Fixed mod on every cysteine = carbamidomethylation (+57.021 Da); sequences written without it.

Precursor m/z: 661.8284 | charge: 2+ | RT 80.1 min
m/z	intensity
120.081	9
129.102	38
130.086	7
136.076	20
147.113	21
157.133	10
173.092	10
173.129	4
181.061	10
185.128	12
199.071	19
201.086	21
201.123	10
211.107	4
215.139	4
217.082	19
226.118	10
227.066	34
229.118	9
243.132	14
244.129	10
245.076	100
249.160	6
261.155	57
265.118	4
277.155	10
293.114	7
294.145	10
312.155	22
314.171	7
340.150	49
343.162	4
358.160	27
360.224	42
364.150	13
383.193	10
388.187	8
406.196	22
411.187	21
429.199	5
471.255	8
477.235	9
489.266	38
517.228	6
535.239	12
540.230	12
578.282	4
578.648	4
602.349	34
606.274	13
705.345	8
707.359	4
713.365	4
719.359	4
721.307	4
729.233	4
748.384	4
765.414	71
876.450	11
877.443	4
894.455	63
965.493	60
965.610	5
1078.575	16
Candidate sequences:
1. EDLAEYLEVNK (0.99)
Modified residues: none | Precursor error: +1.6 ppm | Intensity explained: 86% | Backbone bonds with an ion: 9 of 10 | Source protein: Heat shock protein 83 (LOC113496266, A0A7E5VSK5) | Residues: 187-197 | Species: Trichoplusia ni | Measured neutral mass: 1321.642 Da
Identified fragments:
120.081	9	none
129.102	38	y1-H2O
130.086	7	y1-NH3
136.076	20	imm. Y
147.113	21	y1
157.133	10	int LA-CO
173.092	10	int AE-CO
173.129	4	none
181.061	10	none
185.128	12	int LA
199.071	19	none
201.086	21	int AE
201.123	10	int DL-CO
211.107	4	none
215.139	4	int LE-CO
217.082	19	a2
226.118	10	none
227.066	34	b2-H2O
229.118	9	int DL
243.132	14	int LE
244.129	10	y2-NH3
245.076	100	b2
249.160	6	int YL-CO
261.155	57	y2
265.118	4	int EY-CO
277.155	10	int YL
293.114	7	int EY
294.145	10	none
312.155	22	none
314.171	7	int LAE
340.150	49	b3-H2O
343.162	4	int EVN
358.160	27	b3
360.224	42	y3
364.150	13	int AEY
383.193	10	none
388.187	8	int EYL-H2O
406.196	22	int EYL
411.187	21	b4-H2O
429.199	5	b4
471.255	8	y4-H2O
477.235	9	int LAEY
489.266	38	y4
517.228	6	none
535.239	12	int EYLE
540.230	12	b5-H2O
578.282	4	none
578.648	4	none
602.349	34	y5
606.274	13	none
705.345	8	none
707.359	4	none
713.365	4	none
719.359	4	none
721.307	4	b6
729.233	4	none
748.384	4	y6-NH3
765.414	71	y6
876.450	11	y7-H2O
877.443	4	none
894.455	63	y7
965.493	60	y8
965.610	5	none
1078.575	16	y9

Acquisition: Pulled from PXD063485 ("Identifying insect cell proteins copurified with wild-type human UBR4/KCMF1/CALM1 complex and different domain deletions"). The biological source of the sample is Trichoplusia ni. Human UBR4/KCMF1/CALM1 E4 ubiquitin ligase complexes (wild type and deletions of the KCMF1 ZZ-DZB domain, the UBR4 BS2 domain or the UBR4 UBL domain) were purified from insect cells. LC-MS identified insect proteins that copurify with the complexes, looking for proteins lost on domain deletion. Digests with three proteases were used to map the native N-termini of the copurified proteins. Each run is a combined search result covering several complex variants. Recorded for this sample: strain: High Five cells; material: purified recombinant human UBR4/KCMF1/CALM1 complex with copurified insect proteins; extract: HisTrap affinity and size-exclusion purification. Peptides were produced with trypsin as the protease. How were the spectra acquired? On Orbitrap Exploris 480, using HCD.